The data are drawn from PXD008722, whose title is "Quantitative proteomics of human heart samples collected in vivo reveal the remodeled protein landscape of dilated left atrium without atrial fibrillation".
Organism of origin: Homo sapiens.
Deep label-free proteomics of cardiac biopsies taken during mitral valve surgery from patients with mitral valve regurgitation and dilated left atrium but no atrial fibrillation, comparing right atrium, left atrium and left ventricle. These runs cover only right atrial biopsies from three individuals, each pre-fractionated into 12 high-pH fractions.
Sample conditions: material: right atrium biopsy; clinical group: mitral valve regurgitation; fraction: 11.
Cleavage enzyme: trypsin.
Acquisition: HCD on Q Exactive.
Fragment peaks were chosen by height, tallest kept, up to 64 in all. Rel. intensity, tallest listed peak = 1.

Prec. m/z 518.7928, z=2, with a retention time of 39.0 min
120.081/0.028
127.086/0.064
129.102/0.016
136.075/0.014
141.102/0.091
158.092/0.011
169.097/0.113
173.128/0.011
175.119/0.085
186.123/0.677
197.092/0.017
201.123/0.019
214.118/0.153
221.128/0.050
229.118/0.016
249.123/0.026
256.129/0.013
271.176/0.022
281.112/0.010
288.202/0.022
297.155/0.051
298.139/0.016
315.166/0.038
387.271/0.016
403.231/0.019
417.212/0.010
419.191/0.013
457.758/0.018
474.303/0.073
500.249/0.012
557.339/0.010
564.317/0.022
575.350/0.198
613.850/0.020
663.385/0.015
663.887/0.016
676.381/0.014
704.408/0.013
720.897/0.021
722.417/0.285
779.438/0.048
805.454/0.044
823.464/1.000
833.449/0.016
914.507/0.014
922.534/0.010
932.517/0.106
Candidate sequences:
* NVTFTSVIR [almost certain, 99%]
Modifications: none; Chemical formula: C46H77N13O14; Monoisotopic mass: 1035.5713 Da; Precursor error: -0.2 ppm; Cleavages seen: 8 of 8; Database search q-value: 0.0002; From protein: Titin (TTN, Q8WZ42); Taxon: Homo sapiens
Explained peaks: y1 = 175.119; y2 = 288.202; y3 = 387.271; y4 = 474.303; y5 = 575.350; y6 = 722.417; y7 = 823.464; y8 = 922.534; b2 = 214.118; b3 = 315.166; y1-NH3 = 158.092; y2-NH3 = 271.176; y5-H2O = 557.339; y6-H2O = 704.408; y7-H2O = 805.454; y7-H2O++ = 403.231; b2-NH3 = 197.092; b3-H2O = 297.155; b3-NH3 = 298.139; a2 = 186.123; internal VT-CO = 173.128; internal VT = 201.123; internal TF-CO = 221.128; internal TF = 249.123; immonium F = 120.081